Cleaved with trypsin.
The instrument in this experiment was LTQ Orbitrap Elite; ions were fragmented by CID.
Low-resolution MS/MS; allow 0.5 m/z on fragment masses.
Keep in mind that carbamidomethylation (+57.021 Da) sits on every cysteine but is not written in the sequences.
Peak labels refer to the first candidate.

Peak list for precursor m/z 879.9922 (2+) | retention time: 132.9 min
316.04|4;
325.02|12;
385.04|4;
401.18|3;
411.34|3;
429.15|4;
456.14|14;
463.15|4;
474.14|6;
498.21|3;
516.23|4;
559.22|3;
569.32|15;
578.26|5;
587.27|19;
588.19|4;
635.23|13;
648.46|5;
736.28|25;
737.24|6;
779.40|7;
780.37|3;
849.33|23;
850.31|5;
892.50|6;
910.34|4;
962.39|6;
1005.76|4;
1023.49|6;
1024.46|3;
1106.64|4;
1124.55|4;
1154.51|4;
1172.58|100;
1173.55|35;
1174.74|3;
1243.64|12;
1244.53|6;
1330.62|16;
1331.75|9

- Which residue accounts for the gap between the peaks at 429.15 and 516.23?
  The gap amounts to 87.08; the matching residue is serine (S) at residue mass 87.03.

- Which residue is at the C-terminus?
  K, lysine.

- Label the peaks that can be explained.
  463.15 y5 | 578.26 y6 | 635.23 y7 | 736.28 y8 | 849.33 y9 | 962.39 y10 | 1172.58 y12 | 1243.64 y13 | 1330.62 y14 | 316.04 b3 | 429.15 b4 | 516.23 b5 | 587.27 b6 | 910.34 b9 | 1023.49 b10 | 1124.55 b11 | 1154.51 y12-H2O | 498.21 b5-H2O | 569.32 b6-H2O | 779.40 b8-H2O | 892.50 b9-H2O | 1106.64 b11-H2O | 401.18 a4 | 559.22 a6 | 588.19 b6 isotope | 737.24 y8 isotope | 850.31 y9 isotope | 1024.46 b10 isotope | 1173.55 y12 isotope | 1244.53 y13 isotope | 1331.75 y14 isotope

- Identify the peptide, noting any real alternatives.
    LAMLSAPLLITGDTGTGK (almost certain, 99%)